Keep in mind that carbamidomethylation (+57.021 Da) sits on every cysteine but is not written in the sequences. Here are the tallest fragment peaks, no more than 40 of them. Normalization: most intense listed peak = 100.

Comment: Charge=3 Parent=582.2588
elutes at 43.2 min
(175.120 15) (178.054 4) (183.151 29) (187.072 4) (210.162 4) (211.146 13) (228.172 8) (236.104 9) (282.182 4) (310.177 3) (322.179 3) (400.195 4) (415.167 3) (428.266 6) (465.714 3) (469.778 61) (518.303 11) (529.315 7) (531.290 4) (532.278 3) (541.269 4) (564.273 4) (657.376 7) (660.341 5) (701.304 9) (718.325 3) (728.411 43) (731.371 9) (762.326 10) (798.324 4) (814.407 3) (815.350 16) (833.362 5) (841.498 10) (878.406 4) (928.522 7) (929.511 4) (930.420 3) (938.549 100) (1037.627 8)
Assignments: b3 (400.195); y9++ (465.714); y5 (532.278); b5 (701.304); y7 (762.326); b6-NH3 (798.324); b6 (815.350); y8 (833.362); y9 (930.420)
Candidate peptides:
- RQDWDNPADDEANAK 0.90
Elemental formula: C71H105N23O29; Theoretical neutral mass: 1743.7449 Da; Backbone bonds with an ion: 6 of 14; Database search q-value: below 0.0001; Source protein: Putative inorganic phosphate cotransporter (100500932, A0A8R2C5L9); Protein positions: 482-496; Species: Bombyx mori; Neutral mass: 1743.755 Da; Residues whose order the peaks leave open: R1-D3, W4-D5, E11-K15

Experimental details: Derived from Bombyx mori. Experimental condition: material: whole animal; time: egg, freshly laid (white); stage: egg. The enzyme used for digestion was trypsin. Tandem mass spectra were obtained on Orbitrap Exploris 480 by means of HCD fragmentation.